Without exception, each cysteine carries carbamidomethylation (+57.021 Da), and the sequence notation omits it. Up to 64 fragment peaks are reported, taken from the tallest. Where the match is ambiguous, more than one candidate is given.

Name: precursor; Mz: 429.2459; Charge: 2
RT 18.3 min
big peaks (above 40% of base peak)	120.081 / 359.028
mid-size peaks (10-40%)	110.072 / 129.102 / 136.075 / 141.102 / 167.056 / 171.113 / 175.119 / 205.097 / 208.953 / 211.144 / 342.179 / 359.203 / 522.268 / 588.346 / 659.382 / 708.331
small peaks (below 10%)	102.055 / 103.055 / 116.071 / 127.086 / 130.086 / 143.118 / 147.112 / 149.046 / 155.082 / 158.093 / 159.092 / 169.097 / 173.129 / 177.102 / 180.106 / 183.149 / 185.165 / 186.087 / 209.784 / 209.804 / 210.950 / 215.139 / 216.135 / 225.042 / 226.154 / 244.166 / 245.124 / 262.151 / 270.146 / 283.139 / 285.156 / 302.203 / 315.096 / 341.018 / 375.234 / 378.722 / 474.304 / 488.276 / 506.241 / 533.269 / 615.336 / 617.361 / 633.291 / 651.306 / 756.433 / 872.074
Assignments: y1+ +R at 175.119 | y2+ +S at 262.151 | y3+ +L at 375.234 | y4+ +V at 474.304 | y5+ +N at 588.346 | y6+ +A at 659.382 | y7+ +P at 756.433 | y7++ at 378.722 | b3+ +TPA at 270.146 | y1-NH3+ at 158.093 | y2-NH3+ at 245.124 | a2+ at 171.113 | internal PAN at 283.139 | internal ANV at 285.156
Candidate: TPANVLSR
Conf.: 99%
PTMs: none | Elemental formula: C36H64N12O12 | Theoretical neutral mass: 856.4767 Da | Error: +0.7 ppm | Matched intensity: 21% | Backbone bonds with an ion: 7 of 7 | From protein: PDS-like 1, phytoene desaturase-like protein, phytoene dehydrogenase-like protein (PDS-like1, B5Y509) | Protein positions: 349-356 | Species: Phaeodactylum tricornutum | Stretches of unproven order: none

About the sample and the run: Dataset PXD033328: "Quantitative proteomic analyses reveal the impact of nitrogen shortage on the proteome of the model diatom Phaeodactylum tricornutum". This sample is of Phaeodactylum tricornutum origin. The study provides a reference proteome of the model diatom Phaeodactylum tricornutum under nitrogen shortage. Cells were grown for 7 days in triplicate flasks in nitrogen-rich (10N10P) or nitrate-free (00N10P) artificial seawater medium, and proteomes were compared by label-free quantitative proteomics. The peptides result from digestion with trypsin. Measured on Q Exactive HF (HCD).